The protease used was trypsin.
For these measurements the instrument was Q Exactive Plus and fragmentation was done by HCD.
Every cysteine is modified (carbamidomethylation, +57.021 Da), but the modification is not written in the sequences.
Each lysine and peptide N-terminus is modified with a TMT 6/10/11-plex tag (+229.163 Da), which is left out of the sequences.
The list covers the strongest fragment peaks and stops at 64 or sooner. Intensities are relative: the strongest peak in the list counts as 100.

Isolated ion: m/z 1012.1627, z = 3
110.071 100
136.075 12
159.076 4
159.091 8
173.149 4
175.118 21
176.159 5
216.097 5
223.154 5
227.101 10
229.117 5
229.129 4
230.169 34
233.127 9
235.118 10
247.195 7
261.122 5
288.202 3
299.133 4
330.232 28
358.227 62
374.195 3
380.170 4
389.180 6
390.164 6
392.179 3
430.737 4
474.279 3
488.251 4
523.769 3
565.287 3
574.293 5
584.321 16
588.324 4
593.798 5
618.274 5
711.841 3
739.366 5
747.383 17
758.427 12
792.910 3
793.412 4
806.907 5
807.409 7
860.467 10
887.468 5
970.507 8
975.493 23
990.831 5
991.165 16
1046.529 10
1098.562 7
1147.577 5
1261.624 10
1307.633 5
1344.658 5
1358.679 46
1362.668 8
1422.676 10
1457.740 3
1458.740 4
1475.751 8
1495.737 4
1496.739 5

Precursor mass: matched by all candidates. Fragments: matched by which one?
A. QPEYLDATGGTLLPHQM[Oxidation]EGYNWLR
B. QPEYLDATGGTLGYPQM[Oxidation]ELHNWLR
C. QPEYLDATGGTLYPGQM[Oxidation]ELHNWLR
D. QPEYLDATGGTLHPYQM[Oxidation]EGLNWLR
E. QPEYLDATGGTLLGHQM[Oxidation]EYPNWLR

QPEYLDATGGTLHPYQM[Oxidation]EGLNWLR, option D. Per candidate, the matched b and y ions number 14 for A, 14 for B, 14 for C, 19 for D and 14 for E.

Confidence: firm
Fragment assignments: 110.07: imm H | 358.23: b1 | 1358.68: y11-64 | 230.17: cleaved tag | 330.23: a1 | 975.49: b6 | 175.12: y1 | 747.38: b4 | 991.17: precursor-64^3+ iso1 | 584.32: b3 | 136.08: imm Y | 758.43: y6 | 227.10: internal-PE | 1261.62: b10 | 1046.53: b7 | 1422.68: y11 | 860.47: b5 | 235.12: internal-HP | 233.13: internal-PY-28 | 1362.67: b11 | 159.09: imm W | 1475.75: b12 | 970.51: y8-64 | 1098.56: y9-64 | 807.41: b13^2+ iso1 | 389.18: internal-PYQ | 390.16: internal-PEY | 990.83: precursor-64^3+ | 261.12: internal-PY | 887.47: y7 | 1344.66: b11-18 | 1496.74: y12-64 iso1 | 806.91: b13^2+ | 1147.58: b8 | 618.27: internal-PEYLD | 229.12: internal-LD | 216.10: internal-TGG | 1495.74: y12-64 | 229.13: y3-17^2+ | 159.08: internal-TG | 1458.74: b12-18 iso1 | 588.32: y4 | 392.18: internal-YLD | 711.84: y11^2+ | 474.28: y3 | 288.20: y2 | 1457.74: b12-18